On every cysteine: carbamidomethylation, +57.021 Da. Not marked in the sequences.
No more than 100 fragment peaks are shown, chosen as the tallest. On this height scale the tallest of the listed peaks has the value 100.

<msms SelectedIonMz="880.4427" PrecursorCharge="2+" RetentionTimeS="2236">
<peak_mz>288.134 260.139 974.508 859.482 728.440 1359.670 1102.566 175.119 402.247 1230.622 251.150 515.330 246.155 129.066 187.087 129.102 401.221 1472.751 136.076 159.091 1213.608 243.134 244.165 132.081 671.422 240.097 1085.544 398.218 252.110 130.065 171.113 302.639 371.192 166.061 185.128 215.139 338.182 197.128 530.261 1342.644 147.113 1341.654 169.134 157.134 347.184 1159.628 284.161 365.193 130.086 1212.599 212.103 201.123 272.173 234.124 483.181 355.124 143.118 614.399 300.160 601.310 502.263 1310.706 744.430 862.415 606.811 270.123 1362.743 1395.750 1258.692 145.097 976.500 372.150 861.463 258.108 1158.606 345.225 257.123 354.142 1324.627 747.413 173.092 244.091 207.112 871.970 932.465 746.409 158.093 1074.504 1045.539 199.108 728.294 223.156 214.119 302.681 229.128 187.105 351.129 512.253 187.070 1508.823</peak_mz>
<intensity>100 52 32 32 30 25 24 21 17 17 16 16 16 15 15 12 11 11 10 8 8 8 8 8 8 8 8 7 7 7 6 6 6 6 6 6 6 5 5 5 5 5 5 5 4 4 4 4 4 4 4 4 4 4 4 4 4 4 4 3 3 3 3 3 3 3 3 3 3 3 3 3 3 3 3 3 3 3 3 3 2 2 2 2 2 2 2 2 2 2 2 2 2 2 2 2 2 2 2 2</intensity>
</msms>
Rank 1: TWIEQQDMGGVLGVAR
Match confidence: 99%
Could also be: none close
Modified residues: none; Monoisotopic mass: 1758.8723 Da; Share of listed intensity explained: 66%; Bonds covered: 14 of 15; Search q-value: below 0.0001; Protein: Leucine aminopeptidase protein (EmuJ_001133600, A0A068YN75); Location: 276-291; Taxon: Echinococcus multilocularis; Precursor neutral mass: 1758.871 Da; Residues whose order the peaks leave open: T1-W2
Annotated peaks: 175.119 is y1, 246.155 is y2, 345.225 is y3, 402.247 is y4, 515.330 is y5, 614.399 is y6, 671.422 is y7, 728.440 is y8, 859.482 is y9, 974.508 is y10, 1102.566 is y11, 1230.622 is y12, 1359.670 is y13, 1472.751 is y14, 288.134 is b2, 401.221 is b3, 530.261 is b4, 158.093 is y1-NH3, 229.128 is y2-NH3, 1085.544 is y11-NH3, 1213.608 is y12-NH3, 606.811 is y12-H2O 2+, 1341.654 is y13-H2O, 1342.644 is y13-NH3, 270.123 is b2-H2O, 512.253 is b4-H2O, 260.139 is a2, 502.263 is a4, 143.118 is int(LG-CO), 171.113 is int(LG), 214.119 is int(GGV), 215.139 is int(IE-CO), 240.097 is int(EQ-H2O), 243.134 is int(IE), 244.091 is int(QD), 257.123 is int(QQ), 258.108 is int(EQ), 371.192 is int(IEQ), 372.150 is int(QQD), 159.091 is W immonium

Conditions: Species sampled: Echinococcus multilocularis. Recorded for this sample: material: metacestode vesicle tissue; method: nanoLC C18, Q Exactive, data-dependent label-free. Peptides were produced with trypsin as the protease. Method used for fragmentation: HCD.